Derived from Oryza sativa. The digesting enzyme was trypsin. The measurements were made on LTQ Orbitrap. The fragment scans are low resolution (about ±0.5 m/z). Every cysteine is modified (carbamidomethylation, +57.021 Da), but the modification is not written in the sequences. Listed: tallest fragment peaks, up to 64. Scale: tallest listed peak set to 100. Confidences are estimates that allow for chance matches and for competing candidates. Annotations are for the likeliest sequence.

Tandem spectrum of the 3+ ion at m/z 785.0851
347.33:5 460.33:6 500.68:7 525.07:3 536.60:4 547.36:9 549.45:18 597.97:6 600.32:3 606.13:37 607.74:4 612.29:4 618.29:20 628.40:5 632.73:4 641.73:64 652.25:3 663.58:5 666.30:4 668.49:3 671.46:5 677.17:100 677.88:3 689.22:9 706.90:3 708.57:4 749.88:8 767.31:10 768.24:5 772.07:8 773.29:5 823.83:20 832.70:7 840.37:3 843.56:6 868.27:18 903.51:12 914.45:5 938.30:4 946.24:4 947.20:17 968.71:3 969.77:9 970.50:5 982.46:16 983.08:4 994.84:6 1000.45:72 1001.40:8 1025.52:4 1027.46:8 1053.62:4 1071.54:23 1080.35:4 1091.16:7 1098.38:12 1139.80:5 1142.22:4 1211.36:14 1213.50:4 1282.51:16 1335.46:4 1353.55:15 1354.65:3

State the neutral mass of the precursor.
Computed: 2352.233 Da. Method: (m/z − 1.00728) × 3.

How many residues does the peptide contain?
Residue count: 23.

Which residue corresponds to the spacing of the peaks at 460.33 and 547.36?
Gap: 87.03 | Match: serine (S) | Residue mass: 87.03

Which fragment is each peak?
460.33 [y4], 547.36 [y5], 618.29 [y6], 689.22 [y7], 903.51 [y9], 1000.45 [y10], 1071.54 [y11], 628.40 [y13²⁺], 914.45 [b8], 1027.46 [b9], 1098.38 [b10], 1211.36 [b11], 606.13 [b11²⁺], 1282.51 [b12], 641.73 [b12²⁺], 1353.55 [b13], 677.17 [b13²⁺], 868.27 [b17²⁺], 947.20 [b19²⁺], 600.32 [y6-H2O], 982.46 [y10-H2O], 823.83 [b16-H2O²⁺], 767.31 [b7-H2O or b15-H2O²⁺], 1001.40 [y10 iso1], 1354.65 [b13 iso1]

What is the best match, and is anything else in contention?
WTVQQAAELAIAAPTIAASLDGR (secure, 99%)

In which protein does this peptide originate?
6-phosphogluconate dehydrogenase, decarboxylating 2, chloroplastic (G6PGH2, Q2R480), residues 289 to 311; the same sequence is also encoded elsewhere (other genes: 2).

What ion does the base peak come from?
m/z 677.17, ion b13²⁺, the first 13 residues (WTVQQAAELAIAA), charge 2+.

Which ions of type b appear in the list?
b8, b9, b10, b11, b12, b13, b17 and b19.

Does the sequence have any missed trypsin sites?
There are none.